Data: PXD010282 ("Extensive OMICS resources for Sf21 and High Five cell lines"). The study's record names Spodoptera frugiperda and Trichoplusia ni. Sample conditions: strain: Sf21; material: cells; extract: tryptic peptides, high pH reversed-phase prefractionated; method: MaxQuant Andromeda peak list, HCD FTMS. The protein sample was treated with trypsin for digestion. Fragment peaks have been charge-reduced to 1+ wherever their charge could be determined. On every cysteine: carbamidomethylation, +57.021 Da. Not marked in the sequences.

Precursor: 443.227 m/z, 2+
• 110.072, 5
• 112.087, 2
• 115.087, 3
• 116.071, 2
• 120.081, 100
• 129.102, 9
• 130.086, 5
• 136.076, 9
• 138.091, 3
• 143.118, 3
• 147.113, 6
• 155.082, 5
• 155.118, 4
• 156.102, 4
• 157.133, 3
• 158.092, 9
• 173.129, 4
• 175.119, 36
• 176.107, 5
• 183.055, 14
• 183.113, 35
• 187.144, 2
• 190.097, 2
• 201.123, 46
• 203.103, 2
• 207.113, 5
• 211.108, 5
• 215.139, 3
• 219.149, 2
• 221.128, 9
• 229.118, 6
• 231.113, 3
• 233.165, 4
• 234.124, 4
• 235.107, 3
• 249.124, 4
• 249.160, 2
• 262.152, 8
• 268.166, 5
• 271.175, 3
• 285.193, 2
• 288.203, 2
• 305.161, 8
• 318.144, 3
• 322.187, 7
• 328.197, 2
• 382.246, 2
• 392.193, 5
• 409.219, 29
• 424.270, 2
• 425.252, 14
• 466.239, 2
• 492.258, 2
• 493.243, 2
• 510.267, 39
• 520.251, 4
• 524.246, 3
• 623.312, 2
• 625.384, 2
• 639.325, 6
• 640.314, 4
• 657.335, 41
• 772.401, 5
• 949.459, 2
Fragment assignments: 175.12 (y1), 322.19 (y2), 409.22 (y3), 510.27 (y4), 657.34 (y5), 229.12 (b2), 158.09 (y1-NH3), 305.16 (y2-NH3), 392.19 (y3-NH3), 492.26 (y4-H2O), 493.24 (y4-NH3), 639.33 (y5-H2O), 640.31 (y5-NH3), 211.11 (b2-H2O), 201.12 (a2), 207.11 (SF-CO internal), 221.13 (FT-CO internal), 231.11 (FT-H2O internal), 235.11 (SF internal), 249.12 (FT internal), 112.09 (immonium R-NH3), 120.08 (immonium F)
Best candidate: EVFTSFR
Reliability: 0.99
Theoretical neutral mass: 884.4392 Da; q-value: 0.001; Protein's organism: Spodoptera frugiperda; Order not shown by the fragments: E1-V2